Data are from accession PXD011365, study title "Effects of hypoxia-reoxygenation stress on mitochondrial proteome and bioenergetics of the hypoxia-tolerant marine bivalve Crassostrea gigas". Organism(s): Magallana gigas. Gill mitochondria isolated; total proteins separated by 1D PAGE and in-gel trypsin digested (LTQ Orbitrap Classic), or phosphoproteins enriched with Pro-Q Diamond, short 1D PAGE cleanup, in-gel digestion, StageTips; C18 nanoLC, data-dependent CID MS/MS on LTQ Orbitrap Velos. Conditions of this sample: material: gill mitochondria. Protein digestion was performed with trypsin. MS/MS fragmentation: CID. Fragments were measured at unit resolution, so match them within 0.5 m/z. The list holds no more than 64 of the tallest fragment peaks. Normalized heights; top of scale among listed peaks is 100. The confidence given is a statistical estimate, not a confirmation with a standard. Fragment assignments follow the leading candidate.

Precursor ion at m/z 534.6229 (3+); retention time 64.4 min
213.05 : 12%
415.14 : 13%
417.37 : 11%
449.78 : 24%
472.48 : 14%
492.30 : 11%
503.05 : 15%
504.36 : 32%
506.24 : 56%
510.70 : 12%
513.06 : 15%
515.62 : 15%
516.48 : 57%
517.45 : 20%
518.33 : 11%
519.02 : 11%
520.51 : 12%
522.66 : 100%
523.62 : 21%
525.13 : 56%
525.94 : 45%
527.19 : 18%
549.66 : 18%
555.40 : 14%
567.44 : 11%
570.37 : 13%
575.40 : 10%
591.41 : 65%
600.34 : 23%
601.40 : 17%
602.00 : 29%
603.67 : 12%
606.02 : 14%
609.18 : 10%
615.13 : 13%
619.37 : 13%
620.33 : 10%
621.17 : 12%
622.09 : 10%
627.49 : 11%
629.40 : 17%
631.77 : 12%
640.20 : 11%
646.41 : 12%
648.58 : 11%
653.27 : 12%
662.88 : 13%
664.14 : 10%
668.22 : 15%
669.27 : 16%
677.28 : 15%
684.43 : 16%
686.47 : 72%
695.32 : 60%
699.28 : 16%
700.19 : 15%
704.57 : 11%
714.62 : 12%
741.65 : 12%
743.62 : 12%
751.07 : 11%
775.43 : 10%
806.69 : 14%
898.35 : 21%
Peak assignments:
- 417.37: y3+
- 504.36: y4+
- 591.41: y5+
- 704.57: y6+
- 775.43: y7+
- 695.32: y13++
- 213.05: b2+
- 415.14: b4+
- 600.34: b6+
- 699.28: b7+
- 898.35: b9+
- 449.78: b9++
- 506.24: b10++
- 714.62: b14++
- 686.47: y13-H2O++ or y6-H2O+
Hits:
  LVSDNAVQALSSELR | 99%
Intensity explained: 33%; Backbone bonds with an ion: 10 of 14; Observed mass: 1600.847 Da